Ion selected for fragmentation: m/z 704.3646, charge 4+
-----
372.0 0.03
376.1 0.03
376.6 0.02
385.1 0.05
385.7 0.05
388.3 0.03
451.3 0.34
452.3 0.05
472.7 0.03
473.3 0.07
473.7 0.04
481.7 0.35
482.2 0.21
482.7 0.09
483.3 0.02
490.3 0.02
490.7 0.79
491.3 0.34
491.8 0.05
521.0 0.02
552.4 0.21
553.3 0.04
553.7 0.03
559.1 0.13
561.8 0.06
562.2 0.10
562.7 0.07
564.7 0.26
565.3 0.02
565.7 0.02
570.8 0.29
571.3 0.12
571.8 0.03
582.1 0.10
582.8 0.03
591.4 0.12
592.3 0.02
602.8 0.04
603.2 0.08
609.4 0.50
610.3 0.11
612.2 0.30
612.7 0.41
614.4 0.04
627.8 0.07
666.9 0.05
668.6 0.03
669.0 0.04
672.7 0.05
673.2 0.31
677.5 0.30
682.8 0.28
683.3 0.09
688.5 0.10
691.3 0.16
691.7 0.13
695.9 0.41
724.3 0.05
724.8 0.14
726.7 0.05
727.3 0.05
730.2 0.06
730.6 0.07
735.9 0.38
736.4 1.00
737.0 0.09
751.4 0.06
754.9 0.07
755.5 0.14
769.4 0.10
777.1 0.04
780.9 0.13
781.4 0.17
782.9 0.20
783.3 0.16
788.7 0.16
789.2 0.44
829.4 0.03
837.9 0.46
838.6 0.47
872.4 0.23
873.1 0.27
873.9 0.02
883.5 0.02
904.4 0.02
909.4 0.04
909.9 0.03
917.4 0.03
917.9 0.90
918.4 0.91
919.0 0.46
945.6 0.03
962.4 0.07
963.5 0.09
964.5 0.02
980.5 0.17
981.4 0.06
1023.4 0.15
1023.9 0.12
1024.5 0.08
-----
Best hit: (+304.21)-HNRPPANGLADINC(+57.02)PNC(+57.02)GTK(+304.21) [secure]
Chemical formula: C105[13C]14H194N34[15N]4O36S2 | Precursor error: -0.6 ppm | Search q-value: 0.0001 | Protein's organism: Streptomyces formicae | Observed mass: 2813.429 Da | Order not fixed by the main ion series: H1-D11
Peak annotations:
| m/z | ion |
|---|---|
| 451.3 | y1 |
| 452.3 | y1 isotope |
| 552.4 | y2 |
| 553.3 | y2 isotope |
| 570.8 | y7^2+ |
| 591.4 | y3-H2O |
| 609.4 | y3 |
| 610.3 | y3 isotope |
| 612.7 | b14^3+ |
| 724.8 | b11^2+ |
| 736.4 | b17^3+ |
| 769.4 | y4 |
| 780.9 | b12^2+ |
| 837.9 | b13^2+ |
| 883.5 | y5 |
| 918.4 | b14^2+ |
| 963.5 | y6-NH3 |
| 964.5 | y6-NH3 isotope |
| 980.5 | y6 |
| 981.4 | y6 isotope |
| 1023.4 | b16^2+ |

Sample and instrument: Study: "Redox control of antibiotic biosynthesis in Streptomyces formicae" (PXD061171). The sample comes from Streptomyces formicae. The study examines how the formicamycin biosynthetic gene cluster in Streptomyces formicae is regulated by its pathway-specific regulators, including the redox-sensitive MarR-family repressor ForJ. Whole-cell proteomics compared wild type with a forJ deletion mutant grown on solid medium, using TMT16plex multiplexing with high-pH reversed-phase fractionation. Sample details: material: whole-cell biomass; medium: SFM agar; time: 5 days growth. Cleaved with trypsin. The fragmentation method was CID, and the measurements were made on Orbitrap Eclipse. Fragments were measured at unit resolution, so match them within 0.5 m/z.